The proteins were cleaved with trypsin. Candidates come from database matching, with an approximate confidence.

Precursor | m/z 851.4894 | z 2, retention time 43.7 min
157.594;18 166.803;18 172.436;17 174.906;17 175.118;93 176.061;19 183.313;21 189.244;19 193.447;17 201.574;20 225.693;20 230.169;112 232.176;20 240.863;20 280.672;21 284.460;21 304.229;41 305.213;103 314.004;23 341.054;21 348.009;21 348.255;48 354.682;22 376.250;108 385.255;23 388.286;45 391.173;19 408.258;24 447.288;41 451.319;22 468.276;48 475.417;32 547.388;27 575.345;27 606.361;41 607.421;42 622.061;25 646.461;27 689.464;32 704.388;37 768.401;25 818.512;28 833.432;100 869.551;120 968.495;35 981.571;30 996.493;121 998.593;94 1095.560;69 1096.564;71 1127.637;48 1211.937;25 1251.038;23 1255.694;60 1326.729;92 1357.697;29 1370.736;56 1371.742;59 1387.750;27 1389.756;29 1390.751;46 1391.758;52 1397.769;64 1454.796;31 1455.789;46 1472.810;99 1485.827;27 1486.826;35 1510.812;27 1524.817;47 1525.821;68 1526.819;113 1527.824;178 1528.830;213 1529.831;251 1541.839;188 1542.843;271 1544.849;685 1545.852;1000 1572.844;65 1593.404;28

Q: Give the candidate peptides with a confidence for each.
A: (tmtpro)-AAQEEYVK(tmtpro)R
Probability correct: 99%

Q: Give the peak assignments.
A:
175.12: y1+
305.21: tag ion
348.26: a1+
376.25: b1+
447.29: b2+
575.35: b3+
607.42: y2+
689.46: y3-NH3+
704.39: b4+
833.43: b5+
869.55: y4+
968.50: a6+
981.57: y5-NH3+
996.49: b6+
998.59: y5+
1095.56: b7+
1096.56: b7+ isotope
1127.64: y6+
1255.69: y7+
1326.73: y8+